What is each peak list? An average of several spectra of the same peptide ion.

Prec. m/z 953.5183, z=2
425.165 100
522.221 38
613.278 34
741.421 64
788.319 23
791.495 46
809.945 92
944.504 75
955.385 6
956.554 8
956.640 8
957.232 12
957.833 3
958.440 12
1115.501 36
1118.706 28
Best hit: GTEHPHEAQKPVPLPIR
Est. probability: 0.90
Modified residues: none; Molecular formula: C85H136N26O24; Bond coverage: 5 of 16; Order taken from the database: G1-E3, H6-E7, A8-K10, P11-R17
Interpreted peaks: 425.165: b4 | 809.945: y14++ | 944.504: precursor-H2O++ | 741.421: y13++ | 791.495: y7 | 522.221: b5 | 1115.501: b10 | 1118.706: y10 | 788.319: b7

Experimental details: Species of origin: Zea mays. Fragmentation by CID.